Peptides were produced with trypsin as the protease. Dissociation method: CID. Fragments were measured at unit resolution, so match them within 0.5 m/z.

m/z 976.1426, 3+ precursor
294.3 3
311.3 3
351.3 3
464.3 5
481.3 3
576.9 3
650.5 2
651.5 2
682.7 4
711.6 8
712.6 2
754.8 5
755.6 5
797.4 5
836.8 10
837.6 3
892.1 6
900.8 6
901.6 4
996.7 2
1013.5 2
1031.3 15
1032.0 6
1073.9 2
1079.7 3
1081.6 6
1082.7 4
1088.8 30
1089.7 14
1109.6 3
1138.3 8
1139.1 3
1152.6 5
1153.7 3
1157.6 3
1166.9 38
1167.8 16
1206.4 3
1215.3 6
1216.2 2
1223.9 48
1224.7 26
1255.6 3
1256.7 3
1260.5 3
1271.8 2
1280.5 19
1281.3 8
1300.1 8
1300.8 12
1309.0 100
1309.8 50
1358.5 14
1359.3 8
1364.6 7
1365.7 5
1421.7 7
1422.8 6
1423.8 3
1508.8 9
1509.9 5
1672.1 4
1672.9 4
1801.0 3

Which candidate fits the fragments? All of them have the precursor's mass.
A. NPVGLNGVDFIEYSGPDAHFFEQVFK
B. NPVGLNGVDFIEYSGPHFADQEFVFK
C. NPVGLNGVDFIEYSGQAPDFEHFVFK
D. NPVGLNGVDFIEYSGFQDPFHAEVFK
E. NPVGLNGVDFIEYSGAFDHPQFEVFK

Candidate A.

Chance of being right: 0.99
What each peak is: 1309.0 y23++; 1223.9 y21++; 1166.9 y20++; 1088.8 y18++; 1280.5 y22++; 1031.3 y17++; 1358.5 y24++; 836.8 y14++; 1508.8 y13+; 1138.3 y19++; 1300.1 y23-H2O++ or y23-NH3++; 1364.6 y11+; 1421.7 y12+; 1422.8 y12+ iso1; 1081.6 y8+; 892.1 y15-H2O++; 1509.9 y13+ iso1; 1152.6 y9+; 464.3 b5-NH3+; 797.4 y6+; 754.8 y13++; 1365.7 y11+ iso1; 1082.7 y8+ iso1; 481.3 b5+; 1255.6 b12+; 576.9 y9++; 1153.7 y9+ iso1; 1801.0 y15+; 294.3 y2+; 1109.6 b11-NH3+; 1256.7 b12+ iso1; 1157.6 y20-H2O++; 311.3 b3+; 650.5 y5+; 1013.5 b10+